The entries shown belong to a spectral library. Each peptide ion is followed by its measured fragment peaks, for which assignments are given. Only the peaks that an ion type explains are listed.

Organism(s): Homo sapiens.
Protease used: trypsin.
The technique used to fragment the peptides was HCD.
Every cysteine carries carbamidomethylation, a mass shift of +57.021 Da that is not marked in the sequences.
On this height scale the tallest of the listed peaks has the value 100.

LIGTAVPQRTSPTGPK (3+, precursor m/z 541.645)
129.102 (rel. int. 5) "y1-H2O"
147.112 (rel. int. 2) "y1"
159.076 (rel. int. 2) "internal-GT"
199.180 (rel. int. 53) "a2"
212.103 (rel. int. 14) "internal-GTA-H2O"
226.154 (rel. int. 2) "y2-H2O"
227.175 (rel. int. 10) "b2"
230.113 (rel. int. 7) "internal-GTA"
244.165 (rel. int. 5) "y2"
301.186 (rel. int. 10) "y3"
329.181 (rel. int. 3) "internal-GTAV"
499.290 (rel. int. 2) "y5"
526.280 (rel. int. 3) "y10-NH3 2+"
534.792 (rel. int. 22) "y10 2+"
584.327 (rel. int. 5) "y11 2+"
619.846 (rel. int. 8) "y12 2+"
670.370 (rel. int. 6) "y13 2+"
689.875 (rel. int. 13) "y14-H2O 2+"
698.879 (rel. int. 100) "y14 2+"
746.420 (rel. int. 2) "y15-H2O 2+"
755.421 (rel. int. 10) "y15 2+"
1051.555 (rel. int. 3) "y10-NH3"
1068.577 (rel. int. 27) "y10"
Certainty: firm, 99%

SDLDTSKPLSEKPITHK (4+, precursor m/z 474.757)
102.055 (rel. int. 10) "E immonium"
110.072 (rel. int. 13) "H immonium"
129.102 (rel. int. 100) "y1-H2O"
130.086 (rel. int. 11) "y1-NH3"
147.113 (rel. int. 13) "y1"
175.071 (rel. int. 36) "a2"
183.113 (rel. int. 8) "internal-LS-H2O"
189.087 (rel. int. 9) "internal-TS"
201.123 (rel. int. 44) "internal-LS"
203.066 (rel. int. 30) "b2"
216.134 (rel. int. 17) "internal-SK"
229.118 (rel. int. 19) "internal-DL"
284.172 (rel. int. 9) "y2"
289.177 (rel. int. 7) "y5-H2O 2+"
298.181 (rel. int. 15) "y5 2+"
385.219 (rel. int. 10) "y3"
489.284 (rel. int. 10) "y13 3+"
527.626 (rel. int. 16) "y14 3+"
555.313 (rel. int. 10) "internal-PLSEK"
565.323 (rel. int. 10) "y15 3+"
575.335 (rel. int. 24) "y10 2+"
577.346 (rel. int. 11) "y5-H2O"
595.357 (rel. int. 43) "y5"
733.420 (rel. int. 10) "y13 2+"
781.932 (rel. int. 7) "y14-H2O 2+"
790.936 (rel. int. 15) "y14 2+"
1149.665 (rel. int. 13) "y10"
Certainty: firm, 99%

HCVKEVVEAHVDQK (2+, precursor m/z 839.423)
110.071 (rel. int. 42) "H immonium"
129.102 (rel. int. 27) "y1-H2O"
257.161 (rel. int. 16) "y2-H2O"
258.145 (rel. int. 16) "y2-NH3"
275.170 (rel. int. 31) "y2"
298.096 (rel. int. 100) "b2"
379.155 (rel. int. 22) "b3-H2O"
390.196 (rel. int. 29) "y3"
397.165 (rel. int. 25) "b3"
489.271 (rel. int. 18) "y4"
595.292 (rel. int. 23) "b10 2+"
626.327 (rel. int. 19) "y5"
636.292 (rel. int. 13) "b5-H2O"
697.364 (rel. int. 13) "y6"
702.337 (rel. int. 43) "b12 2+"
753.372 (rel. int. 14) "b6"
766.369 (rel. int. 26) "b13 2+"
770.889 (rel. int. 30) "y13 2+"
826.406 (rel. int. 12) "y7"
830.422 (rel. int. 20) "precursor-H2O 2+"
830.906 (rel. int. 19) "precursor-NH3 2+"
852.441 (rel. int. 11) "b7"
925.466 (rel. int. 20) "y8"
981.477 (rel. int. 15) "b8"
1024.542 (rel. int. 23) "y9"
1052.519 (rel. int. 18) "b9"
1153.587 (rel. int. 31) "y10"
1189.574 (rel. int. 14) "b10"
1281.676 (rel. int. 38) "y11"
1380.749 (rel. int. 39) "y12"
1403.655 (rel. int. 28) "b12"
1540.780 (rel. int. 11) "y13"
Certainty: firm, 99%

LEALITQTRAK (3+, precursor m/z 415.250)
102.055 (rel. int. 16) "E immonium"
129.102 (rel. int. 42) "y1-H2O"
130.086 (rel. int. 14) "y1-NH3"
147.112 (rel. int. 20) "y1"
157.133 (rel. int. 28) "internal-AL-CO"
185.128 (rel. int. 22) "internal-AL"
201.087 (rel. int. 18) "internal-EA"
201.123 (rel. int. 17) "y2-NH3"
215.139 (rel. int. 71) "a2"
243.133 (rel. int. 36) "b2"
314.170 (rel. int. 22) "b3"
352.706 (rel. int. 17) "y6 2+"
409.248 (rel. int. 26) "y7 2+"
465.790 (rel. int. 11) "y8 2+"
475.300 (rel. int. 19) "y4"
501.308 (rel. int. 32) "y9 2+"
565.830 (rel. int. 16) "y10 2+"
603.357 (rel. int. 29) "y5"
704.404 (rel. int. 100) "y6"
817.486 (rel. int. 35) "y7"
Certainty: firm, 99%

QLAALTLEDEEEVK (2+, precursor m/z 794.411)
101.071 (rel. int. 16) "a1"
102.055 (rel. int. 12) "E immonium"
129.102 (rel. int. 17) "y1-H2O"
130.086 (rel. int. 14) "y1-NH3"
147.113 (rel. int. 26) "y1"
201.122 (rel. int. 10) "internal-EV-CO"
214.155 (rel. int. 74) "a2"
224.139 (rel. int. 17) "b2-H2O"
225.123 (rel. int. 13) "b2-NH3"
229.119 (rel. int. 13) "internal-EV"
242.150 (rel. int. 58) "b2"
246.181 (rel. int. 18) "y2"
295.175 (rel. int. 15) "b3-H2O"
296.160 (rel. int. 62) "b3-NH3"
313.186 (rel. int. 43) "b3"
357.213 (rel. int. 11) "y3-H2O"
366.213 (rel. int. 19) "b4-H2O"
367.197 (rel. int. 54) "b4-NH3"
384.225 (rel. int. 24) "b4"
504.265 (rel. int. 14) "y4"
633.308 (rel. int. 15) "y5"
748.332 (rel. int. 25) "y6"
785.403 (rel. int. 75) "precursor-H2O 2+"
877.375 (rel. int. 38) "y7"
990.460 (rel. int. 49) "y8"
1091.508 (rel. int. 100) "y9"
1204.594 (rel. int. 44) "y10"
1275.630 (rel. int. 38) "y11"
1324.619 (rel. int. 11) "b12-H2O"
1346.668 (rel. int. 65) "y12"
Certainty: firm, 99%

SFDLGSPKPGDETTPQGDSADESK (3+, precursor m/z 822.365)
120.081 (rel. int. 9) "F immonium"
129.102 (rel. int. 17) "y1-H2O"
147.112 (rel. int. 8) "y1"
207.112 (rel. int. 42) "a2"
226.118 (rel. int. 14) "internal-PQ"
226.155 (rel. int. 29) "internal-PK"
234.144 (rel. int. 14) "y2"
235.107 (rel. int. 20) "b2"
350.134 (rel. int. 47) "b3"
363.186 (rel. int. 6) "y3"
508.706 (rel. int. 11) "y10-NH3 2+"
517.224 (rel. int. 100) "y10 2+"
567.743 (rel. int. 8) "y11 2+"
607.266 (rel. int. 6) "b6"
636.283 (rel. int. 16) "y6"
707.831 (rel. int. 8) "b14-H2O 2+"
808.327 (rel. int. 26) "y8"
919.357 (rel. int. 9) "y9-NH3"
929.905 (rel. int. 9) "y18 2+"
936.388 (rel. int. 6) "y9"
1001.948 (rel. int. 16) "y20 2+"
1033.439 (rel. int. 81) "y10"
1058.468 (rel. int. 7) "y21 2+"
1116.000 (rel. int. 12) "y22 2+"
1116.479 (rel. int. 11) "b22 2+"
1432.651 (rel. int. 14) "b14"
Certainty: good, 90%